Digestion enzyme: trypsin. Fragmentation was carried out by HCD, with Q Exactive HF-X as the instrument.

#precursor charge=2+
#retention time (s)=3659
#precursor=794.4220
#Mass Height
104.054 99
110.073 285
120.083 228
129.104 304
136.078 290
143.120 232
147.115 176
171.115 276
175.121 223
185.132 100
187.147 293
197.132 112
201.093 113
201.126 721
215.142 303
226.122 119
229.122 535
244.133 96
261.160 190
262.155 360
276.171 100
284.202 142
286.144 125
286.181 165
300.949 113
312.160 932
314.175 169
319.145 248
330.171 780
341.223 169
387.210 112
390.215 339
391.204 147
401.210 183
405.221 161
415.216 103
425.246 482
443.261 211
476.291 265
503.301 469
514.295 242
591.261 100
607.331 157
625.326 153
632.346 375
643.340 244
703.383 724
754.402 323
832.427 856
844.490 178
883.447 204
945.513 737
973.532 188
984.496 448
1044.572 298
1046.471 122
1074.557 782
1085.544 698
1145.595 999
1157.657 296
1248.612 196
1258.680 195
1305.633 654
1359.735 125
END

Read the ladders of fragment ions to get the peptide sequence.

The precursor at m/z 794.4220 with charge 2+ has a neutral mass of 1586.829 Da.

Reading the y ions from the C-terminus, with water plus a proton (19.018) as the start:
y1 175.121: +156.103 = R
y2 262.155: +87.034 = S
y3 390.215: +128.060 = Q
y4 503.301: +113.086 = L/I
y5 632.346: +129.045 = E
y6 703.383: +71.037 = A
y7 832.427: +129.044 = E
y8 945.513: +113.086 = L/I
y9 1074.557: +129.044 = E
y10 1145.595: +71.038 = A
y11 1258.680: +113.085 = L/I
y12 1359.735: +101.055 = T
Remainder from the last y ion to MH+: 228.10 = a gap that fits D + L/I, or E + V, or M + P, or N + N (order open)

Reading from the N-terminal end, the b series starts at a proton (1.007):
b2 229.122: +228.115 = a gap that fits D + L/I, or E + V (order open)
b3 330.171: +101.049 = T
b4 443.261: +113.090 = L/I
b5 514.295: +71.034 = A
b6 643.340: +129.045 = E
b 1085.544: +442.204 = a gap (residues unknown)

Combined: [228.115]TLAELEAELQSR. These steps give only the mass of each gap. Any L could be I.

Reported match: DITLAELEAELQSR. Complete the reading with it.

- DI: calculated 228.111, observed 228.115
Peptide mass: 1586.815 Da (calculated).

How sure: probable, 90%
Ions assigned: {"y10": 1145.595, "b3-18": 312.160, "y7": 832.427, "y9": 1074.557, "b3": 330.171, "y8": 945.513, "y6": 703.383, "a2": 201.126, "b10": 1085.544, "b2": 229.122, "b4-18": 425.246, "y4": 503.301, "y5": 632.346, "y2": 262.155, "y3": 390.215, "internal-IT": 215.142, "internal-IT-28": 187.147, "b6": 643.340, "b5": 514.295, "y1": 175.121, "b4": 443.261, "y11": 1258.680, "internal-LAE": 314.175, "internal-TLA": 286.181, "b6-18": 625.326, "y12": 1359.735, "internal-IT-18": 197.132, "internal-LA": 185.132}
Probable second peptide in the scan: GLIGYTTEFMSLTR, 2+, precursor 794.91. Ions: b2 171.115, y2 276.171, b3 284.202, b4 341.223, y4 476.291, y5 607.331, y6 754.402, y7 883.447, y8 984.496, y10 1248.612, y11 1305.633